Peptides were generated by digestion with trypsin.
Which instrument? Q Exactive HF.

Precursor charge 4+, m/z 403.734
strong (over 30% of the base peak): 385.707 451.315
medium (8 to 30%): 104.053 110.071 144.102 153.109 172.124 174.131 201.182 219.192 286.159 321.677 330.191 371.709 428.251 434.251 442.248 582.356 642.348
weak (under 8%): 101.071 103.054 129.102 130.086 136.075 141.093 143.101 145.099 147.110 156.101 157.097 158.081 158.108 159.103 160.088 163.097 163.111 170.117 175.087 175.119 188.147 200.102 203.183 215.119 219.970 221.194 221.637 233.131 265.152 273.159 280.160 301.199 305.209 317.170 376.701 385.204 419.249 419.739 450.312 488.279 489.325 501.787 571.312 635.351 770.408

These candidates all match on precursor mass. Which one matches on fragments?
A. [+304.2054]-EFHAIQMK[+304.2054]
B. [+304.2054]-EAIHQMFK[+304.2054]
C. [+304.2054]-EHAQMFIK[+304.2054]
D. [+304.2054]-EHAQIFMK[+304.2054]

Option D: [+304.2054]-EHAQIFMK[+304.2054].

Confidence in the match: near certain, 99%
Labelled peaks: imm Q = 101.071, imm M = 104.053, imm H = 110.071, internal AQ = 200.102, b2^2 = 286.159, cleaved tag = 305.209, b3^2 = 321.677, b4-18^2 = 376.701, b4^2 = 385.707, b1 = 434.251, b5^2 = 442.248, y1 = 451.315, b2 = 571.312, y2 = 582.356, b3 = 642.348, b4 = 770.408